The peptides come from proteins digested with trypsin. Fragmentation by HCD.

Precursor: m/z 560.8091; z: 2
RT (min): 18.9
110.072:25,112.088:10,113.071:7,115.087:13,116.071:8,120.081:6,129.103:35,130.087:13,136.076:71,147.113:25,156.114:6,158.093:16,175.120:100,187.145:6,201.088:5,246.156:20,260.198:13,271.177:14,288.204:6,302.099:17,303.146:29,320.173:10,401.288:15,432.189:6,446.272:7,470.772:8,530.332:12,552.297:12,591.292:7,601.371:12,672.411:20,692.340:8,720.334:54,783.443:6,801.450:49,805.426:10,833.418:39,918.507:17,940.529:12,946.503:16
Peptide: YREAAEIIR (near certain, 99%)
Chemical formula: C49H81N15O15
Theoretical neutral mass: 1119.6037 Da
Intensity explained: 73%
Backbone bonds with an ion: 7 of 8
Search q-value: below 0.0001
Measured neutral mass: 1119.604 Da
What each peak is: 175.120 is y1 | 288.204 is y2 | 401.288 is y3 | 530.332 is y4 | 601.371 is y5 | 672.411 is y6 | 801.450 is y7 | 320.173 is b2 | 591.292 is b5 | 720.334 is b6 | 833.418 is b7 | 946.503 is b8 | 158.093 is y1-NH3 | 271.177 is y2-NH3 | 783.443 is y7-H2O | 940.529 is y8-NH3 | 303.146 is b2-NH3 | 432.189 is b3-NH3 | 692.340 is a6 | 805.426 is a7 | 918.507 is a8 | 552.297 is precursor-NH3 2+ | 201.088 is int EA | 112.088 is imm. R-NH3 | 136.076 is imm. Y